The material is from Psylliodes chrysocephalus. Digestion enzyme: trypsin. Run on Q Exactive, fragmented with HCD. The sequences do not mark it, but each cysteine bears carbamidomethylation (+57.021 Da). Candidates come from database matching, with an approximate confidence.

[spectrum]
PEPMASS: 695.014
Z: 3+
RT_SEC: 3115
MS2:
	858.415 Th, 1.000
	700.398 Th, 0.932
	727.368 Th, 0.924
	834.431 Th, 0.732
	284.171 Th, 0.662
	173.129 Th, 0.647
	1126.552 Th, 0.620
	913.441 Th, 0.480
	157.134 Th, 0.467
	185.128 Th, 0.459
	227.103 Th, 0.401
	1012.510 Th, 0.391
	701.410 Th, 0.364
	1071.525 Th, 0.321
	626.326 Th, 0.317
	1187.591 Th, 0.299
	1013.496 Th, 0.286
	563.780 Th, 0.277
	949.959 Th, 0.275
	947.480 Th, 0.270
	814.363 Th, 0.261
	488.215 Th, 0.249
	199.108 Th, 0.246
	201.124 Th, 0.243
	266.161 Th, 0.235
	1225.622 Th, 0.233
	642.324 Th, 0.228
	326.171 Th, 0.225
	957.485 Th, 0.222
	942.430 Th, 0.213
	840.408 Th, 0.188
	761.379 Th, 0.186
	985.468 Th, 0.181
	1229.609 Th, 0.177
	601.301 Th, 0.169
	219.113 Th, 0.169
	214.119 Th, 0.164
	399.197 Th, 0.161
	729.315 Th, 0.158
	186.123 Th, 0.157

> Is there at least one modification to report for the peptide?
None.

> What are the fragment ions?
284.171: y2
399.197: y3
626.326: y5
727.368: y6
858.415: y7
957.485: y8
1071.525: y9
761.379: y13++
949.959: y16++
985.468: y17++
185.128: b2
913.441: b8
1012.510: b9
1126.552: b10
563.780: b10++
1225.622: b11
266.161: y2-H2O
840.408: y7-H2O
157.134: a2
186.123: int(VN-CO)
214.119: int(VN)
219.113: int(AF)

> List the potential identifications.
IAFTEHDVVNVMTNLDHK (99%)

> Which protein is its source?
CRAL-TRIO domain-containing protein (PSYICH_LOCUS7455, A0A9P0GCG0), residues 99 to 116.

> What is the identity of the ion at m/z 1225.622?
The peak at m/z 1225.622 is b11: the first 11 residues (IAFTEHDVVNV), charge 1+.